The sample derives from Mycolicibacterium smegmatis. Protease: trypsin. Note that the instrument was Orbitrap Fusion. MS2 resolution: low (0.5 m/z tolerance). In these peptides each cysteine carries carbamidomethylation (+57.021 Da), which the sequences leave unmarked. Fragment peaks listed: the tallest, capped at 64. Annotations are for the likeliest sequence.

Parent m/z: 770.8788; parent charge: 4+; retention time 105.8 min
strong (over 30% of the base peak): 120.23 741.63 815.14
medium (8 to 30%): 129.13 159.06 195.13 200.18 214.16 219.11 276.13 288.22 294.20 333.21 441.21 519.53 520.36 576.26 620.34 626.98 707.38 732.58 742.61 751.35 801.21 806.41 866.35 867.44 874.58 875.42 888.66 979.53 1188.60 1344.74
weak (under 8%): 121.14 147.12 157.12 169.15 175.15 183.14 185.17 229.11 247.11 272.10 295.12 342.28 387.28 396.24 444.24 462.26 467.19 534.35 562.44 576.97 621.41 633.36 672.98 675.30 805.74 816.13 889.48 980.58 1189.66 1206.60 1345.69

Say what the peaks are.
147.12 y1, 333.21 y2, 462.26 y3, 620.34 y5, 751.35 y6, 866.35 y7, 979.53 y8, 1206.60 y10, 195.13 b2, 294.20 b3, 441.21 b4, 576.26 b11(2+), 626.98 b12(2+), 741.63 b14(2+), 815.14 b15(2+), 888.66 b16(2+), 129.13 y1-H2O, 444.24 y3-H2O, 1188.60 y10-H2O, 276.13 b3-H2O, 732.58 b14-H2O(2+), 120.23 immonium F, 159.06 immonium W, 621.41 y5 M+1, 867.44 y7 M+1, 980.58 y8 M+1

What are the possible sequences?
  HGVFTDRPGALTNDFFVNLLDMGTEWK - 99%